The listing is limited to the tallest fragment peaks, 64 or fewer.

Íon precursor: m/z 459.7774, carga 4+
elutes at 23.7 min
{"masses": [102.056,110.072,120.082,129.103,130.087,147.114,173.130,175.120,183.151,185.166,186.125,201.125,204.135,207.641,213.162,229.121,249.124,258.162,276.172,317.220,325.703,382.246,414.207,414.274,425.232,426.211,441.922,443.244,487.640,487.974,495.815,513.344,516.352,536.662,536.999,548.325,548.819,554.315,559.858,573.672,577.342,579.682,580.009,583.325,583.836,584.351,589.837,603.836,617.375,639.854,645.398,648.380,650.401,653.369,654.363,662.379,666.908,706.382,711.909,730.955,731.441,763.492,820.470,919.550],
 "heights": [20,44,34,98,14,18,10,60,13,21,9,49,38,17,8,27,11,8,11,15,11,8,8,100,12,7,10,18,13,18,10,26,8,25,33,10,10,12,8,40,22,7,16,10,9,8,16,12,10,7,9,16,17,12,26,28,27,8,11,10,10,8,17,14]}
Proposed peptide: VEFKVDKAGVLHVPLGK 99%
Elemental formula: C86H142N22O22; Calculated monoisotopic mass: 1835.0669 Da; Matched intensity: 65%; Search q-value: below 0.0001; Protein: Large ribosomal subunit protein uL1 (rplA, A0A4P6HIM8); Precursor neutral mass: 1835.080 Da; Residues whose order the peaks leave open: A8-V10
Marked peaks: 102.056: immonium E; 110.072: immonium H; 120.082: immonium F; 129.103: y1-H2O; 130.087: y1-NH3; 147.114: y1; 185.166: int(VL-CO); 186.125: y2-H2O; 201.125: a2; 204.135: y2; 207.641: y4^2+; 213.162: int(VL); 229.121: b2; 276.172: int(FK); 317.220: y3; 325.703: y6^2+; 382.246: y7^2+; 414.274: y4; 441.922: b12^3+; 487.640: y14^3+; 487.974: y14^3+ iso1; 495.815: y10^2+; 513.344: y5; 536.662: y15^3+; 536.999: y15^3+ iso1; 559.858: y11^2+; 579.682: y16^3+; 617.375: y12^2+; 650.401: y6; 653.369: b12-H2O^2+; 662.379: b12^2+; 666.908: y13^2+; 711.909: b13^2+; 730.955: y14^2+; 763.492: y7

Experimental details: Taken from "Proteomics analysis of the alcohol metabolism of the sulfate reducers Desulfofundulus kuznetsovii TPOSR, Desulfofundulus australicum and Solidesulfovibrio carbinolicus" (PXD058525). Cleavage enzyme: trypsin. Fragmentation: HCD; instrument: Orbitrap Exploris 480.